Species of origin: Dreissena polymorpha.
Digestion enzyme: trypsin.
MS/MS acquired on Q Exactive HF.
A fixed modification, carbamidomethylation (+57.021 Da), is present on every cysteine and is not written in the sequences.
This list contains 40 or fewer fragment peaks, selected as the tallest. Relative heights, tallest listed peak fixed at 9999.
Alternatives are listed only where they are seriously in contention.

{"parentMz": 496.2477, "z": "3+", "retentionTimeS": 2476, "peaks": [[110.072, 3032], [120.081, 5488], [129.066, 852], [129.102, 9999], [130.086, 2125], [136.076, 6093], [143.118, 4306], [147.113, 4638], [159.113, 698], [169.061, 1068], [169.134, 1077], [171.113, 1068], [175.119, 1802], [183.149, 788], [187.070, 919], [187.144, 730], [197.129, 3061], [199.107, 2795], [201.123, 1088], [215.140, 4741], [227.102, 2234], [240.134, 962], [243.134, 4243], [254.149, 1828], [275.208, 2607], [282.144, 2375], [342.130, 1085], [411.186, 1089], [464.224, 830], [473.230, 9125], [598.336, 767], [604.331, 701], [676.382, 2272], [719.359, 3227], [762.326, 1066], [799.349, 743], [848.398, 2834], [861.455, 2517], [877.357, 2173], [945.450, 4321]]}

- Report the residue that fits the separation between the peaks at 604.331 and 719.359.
  The spacing comes out at 115.028. That corresponds to aspartate (D), residue mass 115.027.

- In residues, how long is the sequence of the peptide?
  It contains 13 residues.

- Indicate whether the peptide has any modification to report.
  No, nothing to report.

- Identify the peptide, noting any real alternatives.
  EGLELPEDEAEKK
Conf.: secure

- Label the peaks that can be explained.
  y1: 147.113
y2: 275.208
y5: 604.331
y6: 719.359
y7: 848.398
y8: 945.450
y8++: 473.230
b2: 187.070
y1-H2O: 129.102
y1-NH3: 130.086
y8-H2O++: 464.224
b2-H2O: 169.061
b3-H2O: 282.144
b4-H2O: 411.186
internal PED: 342.130

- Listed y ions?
  y1, y2, y5, y6, y7 and y8.

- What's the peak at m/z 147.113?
  m/z 147.113 = y1; the last residue (K), charge 1+.